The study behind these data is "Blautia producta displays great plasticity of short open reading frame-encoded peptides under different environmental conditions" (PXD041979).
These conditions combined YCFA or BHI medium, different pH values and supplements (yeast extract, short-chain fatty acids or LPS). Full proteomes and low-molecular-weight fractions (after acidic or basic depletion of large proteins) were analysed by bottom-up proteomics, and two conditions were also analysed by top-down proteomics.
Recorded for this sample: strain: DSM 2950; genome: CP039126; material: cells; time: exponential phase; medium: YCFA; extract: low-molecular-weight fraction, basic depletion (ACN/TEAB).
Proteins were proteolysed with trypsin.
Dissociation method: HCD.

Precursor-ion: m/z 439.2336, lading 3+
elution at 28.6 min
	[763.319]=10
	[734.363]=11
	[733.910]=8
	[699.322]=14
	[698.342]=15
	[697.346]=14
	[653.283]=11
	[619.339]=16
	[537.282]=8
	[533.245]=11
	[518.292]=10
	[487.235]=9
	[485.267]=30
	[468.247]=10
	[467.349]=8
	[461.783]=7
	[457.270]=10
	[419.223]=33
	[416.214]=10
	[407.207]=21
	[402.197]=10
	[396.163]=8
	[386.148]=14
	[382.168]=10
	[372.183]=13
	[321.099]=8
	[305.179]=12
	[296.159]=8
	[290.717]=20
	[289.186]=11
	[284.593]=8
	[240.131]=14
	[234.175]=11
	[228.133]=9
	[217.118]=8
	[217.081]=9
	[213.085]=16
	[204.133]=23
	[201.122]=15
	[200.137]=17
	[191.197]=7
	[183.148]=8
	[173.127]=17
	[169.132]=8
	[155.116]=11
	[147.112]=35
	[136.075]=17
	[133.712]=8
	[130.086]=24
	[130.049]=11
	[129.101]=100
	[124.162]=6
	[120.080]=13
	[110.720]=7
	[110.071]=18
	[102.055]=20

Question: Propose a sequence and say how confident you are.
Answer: KENLPDTVNTGK
Probability correct: 99%
Competing matches: none

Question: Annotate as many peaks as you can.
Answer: 102.06 E immonium, 129.10 y1-H2O, 130.09 y1-NH3, 147.11 y1, 204.13 y2, 240.13 b2-H2O, 305.18 y3, 372.18 b3, 402.20 y4-NH3, 407.21 y8-H2O++, 416.21 y8++, 419.22 y4, 457.27 a4, 468.25 b4-NH3, 485.27 b4, 518.29 y5, 619.34 y6, 697.35 b6, 734.36 y7

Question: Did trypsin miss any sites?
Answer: Yes, 1; the enzyme did not cut after K1.

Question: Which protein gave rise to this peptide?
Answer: Efflux RND transporter periplasmic adaptor subunit (GXM18_01075, A0ABX6J290), residues 6 to 17.

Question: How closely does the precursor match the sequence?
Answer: Calculated m/z 439.2333 implies an error of +0.8 ppm.